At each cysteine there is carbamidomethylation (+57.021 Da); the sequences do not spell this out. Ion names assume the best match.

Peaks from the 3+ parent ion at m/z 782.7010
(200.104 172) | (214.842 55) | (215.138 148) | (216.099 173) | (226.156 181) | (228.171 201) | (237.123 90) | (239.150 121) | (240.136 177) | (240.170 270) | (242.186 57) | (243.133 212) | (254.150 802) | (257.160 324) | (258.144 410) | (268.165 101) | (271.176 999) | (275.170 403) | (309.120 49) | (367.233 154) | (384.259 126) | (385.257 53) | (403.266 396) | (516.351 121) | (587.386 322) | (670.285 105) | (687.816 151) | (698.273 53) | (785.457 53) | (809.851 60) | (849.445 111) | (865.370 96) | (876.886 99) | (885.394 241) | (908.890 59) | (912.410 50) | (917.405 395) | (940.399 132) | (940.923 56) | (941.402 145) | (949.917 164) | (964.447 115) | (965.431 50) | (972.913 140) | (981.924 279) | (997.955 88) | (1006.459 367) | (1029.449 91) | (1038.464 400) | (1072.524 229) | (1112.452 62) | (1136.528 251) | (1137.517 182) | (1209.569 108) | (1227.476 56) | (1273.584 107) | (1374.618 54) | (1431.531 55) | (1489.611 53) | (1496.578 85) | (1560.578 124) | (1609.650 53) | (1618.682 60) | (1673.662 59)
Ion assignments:
mz,ion
275.170,y2
403.266,y3
516.351,y4
587.386,y5
849.445,y7
1136.528,y10
1273.584,y11
1374.618,y12
687.816,y12^2
1618.682,y14
809.851,y14^2
917.405,y16^2
981.924,y17^2
1038.464,y18^2
271.176,b2
384.259,b3
257.160,y2-H2O
258.144,y2-NH3
385.257,y3-H2O
1072.524,y10-CH4SO
865.370,y15-NH3^2
885.394,y16-CH4SO^2
908.890,y16-NH3^2
949.917,y17-CH4SO^2
972.913,y17-H2O^2
1006.459,y18-CH4SO^2
1029.449,y18-H2O^2
254.150,b2-NH3
367.233,b3-NH3
215.138,internal-LE-CO
216.099,internal-SQ
242.186,internal-LK
243.133,internal-LE
First choice: VK(carb)LESQEDTHGDDM(ox)DALKQK
Reliability: 0.90
Not ruled out: none
Modified residues: carbamylation on K2 and oxidation on M14
Theoretical neutral mass: 2345.0805 Da
Error: +0.3 ppm
Intensity explained: 71%
Protein: Superoxide dismutase copper/zinc binding domain-containing protein (DPMN_117744, A0A9D4JL19)
Residues: 36-55
Precursor neutral mass: 2345.081 Da
Stretches of unproven order: V1-K2, S5-Q6, E7-D8, G11-D13, M14-D15, Q19-K20

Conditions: Source organism: Dreissena polymorpha. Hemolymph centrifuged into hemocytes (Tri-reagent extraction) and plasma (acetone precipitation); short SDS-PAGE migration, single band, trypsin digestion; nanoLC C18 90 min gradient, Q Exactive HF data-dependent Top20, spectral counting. Proteolysis was carried out with trypsin. The mass spectrometer was Q Exactive HF.